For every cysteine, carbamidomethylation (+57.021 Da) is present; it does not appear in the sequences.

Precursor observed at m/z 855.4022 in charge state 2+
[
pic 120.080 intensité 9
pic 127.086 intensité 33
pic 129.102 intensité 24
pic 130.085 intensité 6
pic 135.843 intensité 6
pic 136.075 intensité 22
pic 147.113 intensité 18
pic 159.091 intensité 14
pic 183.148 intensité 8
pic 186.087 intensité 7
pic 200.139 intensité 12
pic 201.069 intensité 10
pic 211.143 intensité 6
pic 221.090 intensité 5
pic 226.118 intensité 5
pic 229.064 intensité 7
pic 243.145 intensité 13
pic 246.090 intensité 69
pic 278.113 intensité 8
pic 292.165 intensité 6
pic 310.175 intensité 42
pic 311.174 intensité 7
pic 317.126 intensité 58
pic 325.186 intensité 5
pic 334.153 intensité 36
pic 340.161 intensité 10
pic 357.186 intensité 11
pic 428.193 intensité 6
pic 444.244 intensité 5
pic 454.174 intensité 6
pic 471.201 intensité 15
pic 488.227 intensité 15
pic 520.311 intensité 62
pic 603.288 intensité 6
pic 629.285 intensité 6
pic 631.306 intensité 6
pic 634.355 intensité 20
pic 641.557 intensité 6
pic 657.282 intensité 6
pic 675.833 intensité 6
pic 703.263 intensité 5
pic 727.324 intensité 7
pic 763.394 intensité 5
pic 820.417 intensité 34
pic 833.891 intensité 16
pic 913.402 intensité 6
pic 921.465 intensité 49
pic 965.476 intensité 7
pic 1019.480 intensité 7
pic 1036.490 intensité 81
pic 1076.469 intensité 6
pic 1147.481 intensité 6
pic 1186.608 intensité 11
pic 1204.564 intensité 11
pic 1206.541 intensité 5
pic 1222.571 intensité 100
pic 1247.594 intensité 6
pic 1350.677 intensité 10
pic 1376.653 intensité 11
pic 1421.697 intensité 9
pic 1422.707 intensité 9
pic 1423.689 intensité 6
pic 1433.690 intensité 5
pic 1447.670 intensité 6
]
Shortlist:
- MNAK[+43.0058]WDTGENPIYK | 0.90
Modifications: carbamylation on K4; Molecular formula: C75H112N20O24S; Explained intensity: 70%; Protein: Integrin beta (ITGB1, A0A8C0Q2F0); Position in protein: 714-727; Order not fixed by the main ion series: M1-N2, P11-I12
Marked peaks:
[
pic 120.080 intensité 9 (?)
pic 127.086 intensité 33 (?)
pic 129.102 intensité 24 (y1-18)
pic 130.085 intensité 6 (y1-17)
pic 135.843 intensité 6 (?)
pic 136.075 intensité 22 (imm. Y)
pic 147.113 intensité 18 (y1)
pic 159.091 intensité 14 (imm. W)
pic 183.148 intensité 8 (internal-PI-28)
pic 186.087 intensité 7 (internal-NA)
pic 200.139 intensité 12 (?)
pic 201.069 intensité 10 (?)
pic 211.143 intensité 6 (internal-PI)
pic 221.090 intensité 5 (?)
pic 226.118 intensité 5 (?)
pic 229.064 intensité 7 (b2-17)
pic 243.145 intensité 13 (internal-AK[+43.0058])
pic 246.090 intensité 69 (b2)
pic 278.113 intensité 8 (?)
pic 292.165 intensité 6 (y2-18)
pic 310.175 intensité 42 (y2)
pic 311.174 intensité 7 (?)
pic 317.126 intensité 58 (b3)
pic 325.186 intensité 5 (internal-NPI)
pic 334.153 intensité 36 (?)
pic 340.161 intensité 10 (?)
pic 357.186 intensité 11 (internal-NAK[+43.0058])
pic 428.193 intensité 6 (?)
pic 444.244 intensité 5 (?)
pic 454.174 intensité 6 (?)
pic 471.201 intensité 15 (b4-17)
pic 488.227 intensité 15 (b4)
pic 520.311 intensité 62 (y4)
pic 603.288 intensité 6 (?)
pic 629.285 intensité 6 (?)
pic 631.306 intensité 6 (?)
pic 634.355 intensité 20 (y5)
pic 641.557 intensité 6 (?)
pic 657.282 intensité 6 (b5-17)
pic 675.833 intensité 6 (?)
pic 703.263 intensité 5 (?)
pic 727.324 intensité 7 (?)
pic 763.394 intensité 5 (y6)
pic 820.417 intensité 34 (y7)
pic 833.891 intensité 16 (?)
pic 913.402 intensité 6 (?)
pic 921.465 intensité 49 (y8)
pic 965.476 intensité 7 (?)
pic 1019.480 intensité 7 (?)
pic 1036.490 intensité 81 (y9)
pic 1076.469 intensité 6 (?)
pic 1147.481 intensité 6 (?)
pic 1186.608 intensité 11 (?)
pic 1204.564 intensité 11 (y10-18)
pic 1206.541 intensité 5 (?)
pic 1222.571 intensité 100 (y10)
pic 1247.594 intensité 6 (?)
pic 1350.677 intensité 10 (?)
pic 1376.653 intensité 11 (y11-17)
pic 1421.697 intensité 9 (?)
pic 1422.707 intensité 9 (?)
pic 1423.689 intensité 6 (?)
pic 1433.690 intensité 5 (?)
pic 1447.670 intensité 6 (y12-17)
]

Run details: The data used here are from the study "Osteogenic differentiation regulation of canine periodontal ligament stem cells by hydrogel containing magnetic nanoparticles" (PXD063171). The specimen is from Canis lupus lupus. The sample: material: periodontal ligament stem cells. Digest: trypsin. Spectra from Q Exactive.